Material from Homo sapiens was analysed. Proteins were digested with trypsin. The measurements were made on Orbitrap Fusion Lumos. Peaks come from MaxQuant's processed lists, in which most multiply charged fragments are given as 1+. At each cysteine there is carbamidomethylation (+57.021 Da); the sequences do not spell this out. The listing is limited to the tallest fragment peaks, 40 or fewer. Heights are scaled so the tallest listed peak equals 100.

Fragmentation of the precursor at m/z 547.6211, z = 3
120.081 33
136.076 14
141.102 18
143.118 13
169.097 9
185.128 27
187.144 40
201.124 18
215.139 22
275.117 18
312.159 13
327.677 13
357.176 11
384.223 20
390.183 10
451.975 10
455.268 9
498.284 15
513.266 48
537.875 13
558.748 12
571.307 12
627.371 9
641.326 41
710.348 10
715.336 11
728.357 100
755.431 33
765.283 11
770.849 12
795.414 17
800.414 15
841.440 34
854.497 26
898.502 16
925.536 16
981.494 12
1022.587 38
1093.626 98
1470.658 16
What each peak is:
185.128	y1
384.223	y3
513.266	y4
641.326	y5
728.357	y6
841.440	y7
215.139	b2
571.307	b5
800.414	b7
312.159	y5-H2O^2+
710.348	y6-H2O
187.144	a2
201.124	internal-VT
357.176	internal-QEV
Peptide: TLQEVTQLSQEAQR(+10.01) 99%
Modifications: a heavy SILAC label on R14
Error: +0.6 ppm
Backbone bonds with an ion: 8 of 13
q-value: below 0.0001
Source protein: Trifunctional enzyme subunit alpha, mitochondrial (HADHA, P40939)
Organism: Homo sapiens
Observed mass: 1639.841 Da
Residues whose order the peaks leave open: T1-L2, Q3-V5, T6-Q7, A12-Q13